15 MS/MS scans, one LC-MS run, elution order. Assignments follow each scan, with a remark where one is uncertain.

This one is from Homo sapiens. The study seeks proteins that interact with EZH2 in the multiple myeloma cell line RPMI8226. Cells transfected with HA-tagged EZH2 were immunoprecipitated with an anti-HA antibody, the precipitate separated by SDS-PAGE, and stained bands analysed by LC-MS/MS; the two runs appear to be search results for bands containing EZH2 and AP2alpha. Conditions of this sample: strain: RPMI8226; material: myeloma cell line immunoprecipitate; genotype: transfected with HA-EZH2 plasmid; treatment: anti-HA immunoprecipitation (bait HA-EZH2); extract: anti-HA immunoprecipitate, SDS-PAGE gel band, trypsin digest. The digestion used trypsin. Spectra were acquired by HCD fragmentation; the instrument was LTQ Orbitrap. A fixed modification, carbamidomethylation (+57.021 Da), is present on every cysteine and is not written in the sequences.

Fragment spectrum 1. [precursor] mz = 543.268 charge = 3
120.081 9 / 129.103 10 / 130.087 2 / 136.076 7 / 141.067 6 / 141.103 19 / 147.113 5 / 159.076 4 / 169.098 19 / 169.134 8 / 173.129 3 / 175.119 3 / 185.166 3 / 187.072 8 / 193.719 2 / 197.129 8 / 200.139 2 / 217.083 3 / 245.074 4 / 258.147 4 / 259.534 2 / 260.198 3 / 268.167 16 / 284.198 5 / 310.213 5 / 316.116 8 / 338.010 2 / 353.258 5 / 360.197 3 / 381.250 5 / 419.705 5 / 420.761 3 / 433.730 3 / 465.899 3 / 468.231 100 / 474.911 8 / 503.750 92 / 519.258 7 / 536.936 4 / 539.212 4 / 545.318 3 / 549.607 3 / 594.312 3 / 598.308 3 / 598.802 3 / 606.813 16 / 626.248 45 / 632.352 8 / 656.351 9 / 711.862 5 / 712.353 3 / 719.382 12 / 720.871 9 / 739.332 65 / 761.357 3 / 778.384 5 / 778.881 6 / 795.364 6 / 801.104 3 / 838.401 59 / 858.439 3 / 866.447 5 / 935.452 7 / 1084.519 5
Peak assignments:
147.11	y1
545.32	y4
632.35	y5
719.38	y6
360.20	y6^2+
866.45	y7
433.73	y7^2+
1084.52	y9
606.81	y10^2+
656.35	y11^2+
720.87	y12^2+
778.38	y13^2+
519.26	y13^3+
187.07	b2
316.12	b3
761.36	b7
129.10	y1-H2O
130.09	y1-NH3
258.15	y2-NH3
598.31	y10-NH3^2+
711.86	y12-H2O^2+
712.35	y12-NH3^2+
159.08	a2
536.94	parent-H2O^3+
120.08	imm(F)
778.88	y13^2+ 13C
Leading candidate: ADEVKSMFSSNRQK isolated at M+1 - 99%
Modifications: none
Intensity explained: 23%
Backbone bonds with an ion: 10 of 13
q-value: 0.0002
Measured neutral mass: 1626.782 Da (M+1 peak)
Stretches of unproven order: S6-M7, N11-Q13

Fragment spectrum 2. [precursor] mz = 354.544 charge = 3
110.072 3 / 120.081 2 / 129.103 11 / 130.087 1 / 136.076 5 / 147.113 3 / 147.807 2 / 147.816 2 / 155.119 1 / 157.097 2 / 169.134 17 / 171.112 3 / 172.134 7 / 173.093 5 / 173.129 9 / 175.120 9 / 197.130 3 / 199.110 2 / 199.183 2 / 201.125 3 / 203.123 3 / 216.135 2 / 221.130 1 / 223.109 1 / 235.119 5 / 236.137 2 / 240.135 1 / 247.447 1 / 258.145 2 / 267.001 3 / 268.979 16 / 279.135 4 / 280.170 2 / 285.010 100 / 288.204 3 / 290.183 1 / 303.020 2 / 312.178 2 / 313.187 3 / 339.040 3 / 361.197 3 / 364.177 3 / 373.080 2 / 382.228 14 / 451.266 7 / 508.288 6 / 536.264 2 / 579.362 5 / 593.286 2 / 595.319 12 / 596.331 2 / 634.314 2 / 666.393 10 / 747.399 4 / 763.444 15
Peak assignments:
175.12	y1
288.20	y2
451.27	y3
579.36	y4
290.18	y4^2+
666.39	y5
763.44	y6
382.23	y6^2+
199.11	b2
280.17	b3-H2O
171.11	a2
313.19	int PSK
136.08	imm(Y)
Leading candidate: TPVPSKYIR isolated at M+1 - 99%
Modifications: none
Intensity explained: 23%
Backbone bonds with an ion: 7 of 8
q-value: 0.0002
Measured neutral mass: 1060.610 Da (M+1 peak)
Stretches of unproven order: T1-P2

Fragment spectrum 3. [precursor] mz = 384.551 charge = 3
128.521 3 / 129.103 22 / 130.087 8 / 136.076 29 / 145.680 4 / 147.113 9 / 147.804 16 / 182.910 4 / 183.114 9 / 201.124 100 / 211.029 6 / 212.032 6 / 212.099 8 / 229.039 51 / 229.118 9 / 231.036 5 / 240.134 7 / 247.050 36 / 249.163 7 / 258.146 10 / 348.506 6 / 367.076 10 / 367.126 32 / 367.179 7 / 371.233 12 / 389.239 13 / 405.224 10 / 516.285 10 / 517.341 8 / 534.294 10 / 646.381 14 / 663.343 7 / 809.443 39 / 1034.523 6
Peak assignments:
147.11	y1
389.24	y3
517.34	y4
646.38	y5
809.44	y6
405.22	y6^2+
229.12	b2
129.10	y1-H2O
130.09	y1-NH3
258.15	y2-H2O
371.23	y3-H2O
201.12	a2
534.29	int IYEK
136.08	imm(Y)
Leading candidate: LDIYEKLEK isolated at M+1 - 99%
Modifications: none
Intensity explained: 55%
Backbone bonds with an ion: 6 of 8
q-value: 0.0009
Measured neutral mass: 1150.631 Da (M+1 peak)
Stretches of unproven order: L1-D2, L7-E8

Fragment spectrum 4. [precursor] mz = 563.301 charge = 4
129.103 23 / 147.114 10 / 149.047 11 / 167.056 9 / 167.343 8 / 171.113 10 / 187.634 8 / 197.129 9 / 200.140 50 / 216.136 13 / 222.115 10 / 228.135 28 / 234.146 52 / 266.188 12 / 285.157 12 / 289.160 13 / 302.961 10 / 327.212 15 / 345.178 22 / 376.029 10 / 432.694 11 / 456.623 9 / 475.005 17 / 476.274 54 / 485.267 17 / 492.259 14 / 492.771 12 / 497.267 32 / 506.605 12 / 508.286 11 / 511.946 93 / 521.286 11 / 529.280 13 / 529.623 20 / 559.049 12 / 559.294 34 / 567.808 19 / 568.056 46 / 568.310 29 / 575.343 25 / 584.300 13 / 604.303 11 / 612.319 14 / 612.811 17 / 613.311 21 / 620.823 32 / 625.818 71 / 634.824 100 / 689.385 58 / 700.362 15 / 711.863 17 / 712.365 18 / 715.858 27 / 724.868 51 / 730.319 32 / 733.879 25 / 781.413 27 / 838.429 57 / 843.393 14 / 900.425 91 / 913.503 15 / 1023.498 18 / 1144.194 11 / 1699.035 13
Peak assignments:
147.11	y1
234.15	y2
476.27	y4
575.34	y5
689.39	y6
327.21	b3
521.29	b5
625.82	b12^2+
724.87	b14^2+
781.41	b15^2+
838.43	b16^2+
559.29	b16^3+
129.10	y1-H2O
216.14	y2-H2O
345.18	y3-H2O
715.86	b14-H2O^2+
559.05	parent-NH3^4+
Leading candidate: GRLPN[Ammonia-loss]NSSRPSTPTINVLESK - 30% or GRLPNN[Ammonia-loss]SSRPSTPTINVLESK - 10%
Measured neutral mass: 2249.175 Da

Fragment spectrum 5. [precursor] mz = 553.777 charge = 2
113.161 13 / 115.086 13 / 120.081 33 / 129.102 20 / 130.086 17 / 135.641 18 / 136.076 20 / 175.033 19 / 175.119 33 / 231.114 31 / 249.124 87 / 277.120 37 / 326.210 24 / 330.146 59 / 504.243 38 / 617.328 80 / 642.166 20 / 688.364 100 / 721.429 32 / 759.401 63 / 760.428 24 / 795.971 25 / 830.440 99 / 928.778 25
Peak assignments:
175.12	y1
504.24	y4
617.33	y5
688.36	y6
759.40	y7
830.44	y8
277.12	b2
330.15	b3-H2O
249.12	a2
120.08	imm(F)
Leading candidate: EFAAALT[Formyl]AER - 85%
Modifications: formylation on T7
Intensity explained: 68%
Backbone bonds with an ion: 6 of 9
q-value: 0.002
Measured neutral mass: 1105.539 Da
Stretches of unproven order: E1-F2, T7-E9

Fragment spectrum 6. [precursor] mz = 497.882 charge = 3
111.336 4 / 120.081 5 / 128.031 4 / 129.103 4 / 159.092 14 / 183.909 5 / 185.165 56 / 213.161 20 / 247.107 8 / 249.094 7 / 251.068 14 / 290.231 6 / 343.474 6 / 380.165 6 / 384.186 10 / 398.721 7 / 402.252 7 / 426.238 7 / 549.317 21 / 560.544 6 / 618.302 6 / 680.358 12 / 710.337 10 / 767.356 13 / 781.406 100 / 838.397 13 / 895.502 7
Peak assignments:
710.34	y5
767.36	y6
384.19	y6^2+
838.40	y7
249.09	b2
159.09	imm(W)
Leading candidate: TM[Oxidation]SMWAGPDHWR isolated at M+1 - 65% or TMSM[Oxidation]WAGPDHWR isolated at M+1 - 15%
Measured neutral mass: 1490.624 Da (M+1 peak)

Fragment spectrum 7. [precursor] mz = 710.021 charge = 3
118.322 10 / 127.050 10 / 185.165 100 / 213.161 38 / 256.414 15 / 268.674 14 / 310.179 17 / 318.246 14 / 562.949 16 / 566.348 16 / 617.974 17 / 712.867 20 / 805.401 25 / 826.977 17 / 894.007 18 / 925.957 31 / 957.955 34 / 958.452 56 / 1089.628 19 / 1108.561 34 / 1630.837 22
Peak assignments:
310.18	y2
1108.56	y9
805.40	y13^2+
957.96	y16^2+
213.16	b2
925.96	y16-CH4SO^2+
185.17	a2
958.45	y16^2+ 13C
Leading candidate: IVASM[Oxidation]WDSLGEEQKQVYK isolated at M+1 - 60%
Measured neutral mass: 2127.041 Da (M+1 peak)

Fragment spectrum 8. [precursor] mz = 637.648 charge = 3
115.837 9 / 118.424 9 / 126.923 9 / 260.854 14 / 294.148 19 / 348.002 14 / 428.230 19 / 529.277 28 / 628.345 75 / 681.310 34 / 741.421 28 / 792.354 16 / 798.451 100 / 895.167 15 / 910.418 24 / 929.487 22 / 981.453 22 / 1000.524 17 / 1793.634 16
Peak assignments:
294.15	y2
681.31	y5
910.42	y7
981.45	y8
428.23	b4
529.28	b5
628.35	b6
741.42	b7
798.45	b8
929.49	b9
1000.52	b10
Leading candidate: RVGDTVLGMATQCVQM[Oxidation]K isolated at M+1 - 99%
Modifications: oxidation on M16
Intensity explained: 79%
Backbone bonds with an ion: 9 of 16
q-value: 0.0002
Measured neutral mass: 1909.922 Da (M+1 peak)
Stretches of unproven order: R1-D4, T11-Q12, C13-Q15, M16-K17

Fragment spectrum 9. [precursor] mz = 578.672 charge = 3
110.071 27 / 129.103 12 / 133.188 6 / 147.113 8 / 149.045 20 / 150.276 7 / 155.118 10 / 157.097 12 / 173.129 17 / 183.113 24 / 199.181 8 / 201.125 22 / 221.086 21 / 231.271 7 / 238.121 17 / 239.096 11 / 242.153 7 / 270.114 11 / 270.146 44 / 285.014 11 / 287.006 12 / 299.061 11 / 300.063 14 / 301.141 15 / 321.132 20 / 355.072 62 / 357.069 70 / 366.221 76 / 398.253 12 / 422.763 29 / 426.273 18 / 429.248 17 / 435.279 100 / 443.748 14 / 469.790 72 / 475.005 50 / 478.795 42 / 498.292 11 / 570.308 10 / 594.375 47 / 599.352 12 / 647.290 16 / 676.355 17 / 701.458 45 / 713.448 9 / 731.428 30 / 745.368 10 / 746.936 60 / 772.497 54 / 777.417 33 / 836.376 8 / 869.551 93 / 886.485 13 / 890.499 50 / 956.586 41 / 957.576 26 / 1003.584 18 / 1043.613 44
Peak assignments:
777.42	y7
890.50	y8
1003.58	y9
398.25	b3
594.38	b5
366.22	b6^2+
422.76	b7^2+
110.07	imm(H)
Leading candidate: RIQPVHILTS[Formyl]VSSLR - 15% or RIQPVHILTSVSS[Formyl]LR - 10% or RIQPVHILTSVS[Formyl]SLR - 10%
Measured neutral mass: 1732.994 Da

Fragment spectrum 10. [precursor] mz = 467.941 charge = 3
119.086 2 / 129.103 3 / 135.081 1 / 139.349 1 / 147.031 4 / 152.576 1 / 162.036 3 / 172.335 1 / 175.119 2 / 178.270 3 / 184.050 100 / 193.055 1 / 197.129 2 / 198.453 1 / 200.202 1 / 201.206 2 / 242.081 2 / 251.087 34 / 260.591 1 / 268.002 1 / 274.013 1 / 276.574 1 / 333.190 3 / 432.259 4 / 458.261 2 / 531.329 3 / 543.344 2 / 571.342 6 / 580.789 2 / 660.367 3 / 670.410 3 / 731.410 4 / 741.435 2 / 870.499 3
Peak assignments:
175.12	y1
333.19	y3
432.26	y4
531.33	y5
660.37	y6
731.41	y7
458.26	b4
571.34	b5
670.41	b6
870.50	b8
543.34	a5
Leading candidate: RLGMIVAEVVSAR isolated at M+1 - 99%
Modifications: none
Intensity explained: 16%
Backbone bonds with an ion: 8 of 12
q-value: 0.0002
Measured neutral mass: 1400.801 Da (M+1 peak)
Stretches of unproven order: R1-M4, S11-A12

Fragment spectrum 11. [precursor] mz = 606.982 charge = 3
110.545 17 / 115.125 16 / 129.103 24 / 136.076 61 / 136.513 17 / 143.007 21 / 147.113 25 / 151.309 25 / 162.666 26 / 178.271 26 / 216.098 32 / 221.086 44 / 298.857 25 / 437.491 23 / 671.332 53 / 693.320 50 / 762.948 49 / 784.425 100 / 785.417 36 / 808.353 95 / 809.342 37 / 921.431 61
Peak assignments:
147.11	y1
693.32	y6
808.35	y7
921.43	y8
671.33	b6
784.43	b7
129.10	y1-H2O
Leading candidate: DLKAENLLLDGDM[Oxidation]NIK isolated at M+1 - 90%
Modifications: oxidation on M13
Intensity explained: 47%
Backbone bonds with an ion: 6 of 15
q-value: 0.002
Measured neutral mass: 1817.924 Da (M+1 peak)
Stretches of unproven order: D1-N6, G11-I15

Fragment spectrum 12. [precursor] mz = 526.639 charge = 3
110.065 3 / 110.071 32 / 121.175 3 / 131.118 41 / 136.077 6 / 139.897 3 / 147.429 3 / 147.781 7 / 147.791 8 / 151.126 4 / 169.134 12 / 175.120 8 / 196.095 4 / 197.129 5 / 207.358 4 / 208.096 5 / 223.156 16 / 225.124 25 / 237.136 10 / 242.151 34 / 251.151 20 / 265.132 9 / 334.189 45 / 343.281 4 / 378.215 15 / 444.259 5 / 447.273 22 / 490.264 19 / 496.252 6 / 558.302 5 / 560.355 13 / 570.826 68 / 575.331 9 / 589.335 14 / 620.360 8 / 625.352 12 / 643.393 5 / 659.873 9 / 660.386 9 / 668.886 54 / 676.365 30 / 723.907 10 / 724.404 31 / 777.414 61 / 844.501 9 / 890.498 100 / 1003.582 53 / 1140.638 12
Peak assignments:
175.12	y1
490.26	y4
589.34	y5
676.37	y6
777.41	y7
890.50	y8
1003.58	y9
1140.64	y10
570.83	y10^2+
620.36	y11^2+
668.89	y12^2+
242.15	b2
575.33	b5
723.91	y13-H2O^2+
724.40	y13-NH3^2+
225.12	b2-NH3
558.30	b5-NH3
169.13	int PV-CO
197.13	int PV
223.16	int HI-CO
237.14	int VH
251.15	int HI
334.19	int PVH
447.27	int PVHI
560.36	int PVHIL
110.07	imm(H)
Leading candidate: IQPVHILTSVS[Formyl]SLR - 45% or IQPVHILTSVSS[Formyl]LR - 45%
Measured neutral mass: 1576.895 Da

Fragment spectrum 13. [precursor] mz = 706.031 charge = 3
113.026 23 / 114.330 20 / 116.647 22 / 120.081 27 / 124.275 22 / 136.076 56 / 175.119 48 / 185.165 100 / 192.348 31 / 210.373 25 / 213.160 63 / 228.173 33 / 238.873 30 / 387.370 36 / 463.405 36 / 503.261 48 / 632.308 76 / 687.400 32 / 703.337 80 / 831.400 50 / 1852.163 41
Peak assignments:
175.12	y1
503.26	y4
632.31	y5
703.34	y6
831.40	y7
213.16	b2
185.17	a2
Leading candidate: VILWKDVTEAEQAEEQAR isolated at M+1 - 90%
Modifications: none
Intensity explained: 52%
Backbone bonds with an ion: 6 of 17
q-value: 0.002
Measured neutral mass: 2115.071 Da (M+1 peak)
Stretches of unproven order: V1-I2, L3-E11, E15-A17

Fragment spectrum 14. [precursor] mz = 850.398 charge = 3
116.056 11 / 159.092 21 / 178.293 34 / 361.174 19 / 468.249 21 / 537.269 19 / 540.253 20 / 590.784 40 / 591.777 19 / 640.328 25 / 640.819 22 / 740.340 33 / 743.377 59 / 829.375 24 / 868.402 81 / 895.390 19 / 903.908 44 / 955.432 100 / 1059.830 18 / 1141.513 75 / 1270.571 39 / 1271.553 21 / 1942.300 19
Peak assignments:
540.25	y4
740.34	y6
868.40	y8
955.43	y9
1141.51	y10
1270.57	y11
903.91	y16^2+
743.38	b6
590.78	b10^2+
640.33	b11^2+
895.39	y16-NH3^2+
468.25	int PNIE[Methyl]
537.27	int PPENV
159.09	imm(W)
Leading candidate: M[Oxidation]KPNIE[Methyl]PPENVEWSGAEASMFR - 35% or M[Oxidation]K[Methyl]PNIEPPENVEWSGAEASMFR - 5%
Measured neutral mass: 2548.172 Da

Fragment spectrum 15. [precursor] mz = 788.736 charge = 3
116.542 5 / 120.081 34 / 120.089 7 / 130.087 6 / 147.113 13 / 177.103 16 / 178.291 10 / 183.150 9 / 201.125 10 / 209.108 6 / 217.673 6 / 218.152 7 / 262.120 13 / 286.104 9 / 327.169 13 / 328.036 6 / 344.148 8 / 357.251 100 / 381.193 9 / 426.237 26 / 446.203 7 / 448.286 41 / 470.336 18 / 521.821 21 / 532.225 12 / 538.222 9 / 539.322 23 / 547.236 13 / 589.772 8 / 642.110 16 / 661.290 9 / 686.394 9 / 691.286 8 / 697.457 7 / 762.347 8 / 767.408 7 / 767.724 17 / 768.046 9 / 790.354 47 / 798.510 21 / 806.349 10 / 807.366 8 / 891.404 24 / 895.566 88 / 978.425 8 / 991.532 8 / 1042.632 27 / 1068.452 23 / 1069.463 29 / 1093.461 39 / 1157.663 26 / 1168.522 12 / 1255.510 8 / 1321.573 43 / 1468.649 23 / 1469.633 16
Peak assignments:
147.11	y1
357.25	y3
470.34	y4
697.46	y6
798.51	y7
895.57	y8
448.29	y8^2+
1042.63	y9
521.82	y9^2+
1157.66	y10
691.29	b6
790.35	b7
891.40	b8
446.20	b8^2+
978.43	b9
1093.46	b10
547.24	b10^2+
1321.57	b12
661.29	b12^2+
1468.65	b13
130.09	y1-NH3
201.13	int VT
327.17	int PTQ
344.15	int DLD
426.24	int PTQV
539.32	int PTQVI
120.08	imm(F)
Leading candidate: GTRECSVTSDLDFPTQVIPLK isolated at M+1 - 99%
Modifications: only the fixed ones
Intensity explained: 69%
Backbone bonds with an ion: 13 of 20
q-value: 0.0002
Measured neutral mass: 2363.186 Da (M+1 peak)
Stretches of unproven order: G1-S6, Q16-V17, P19-L20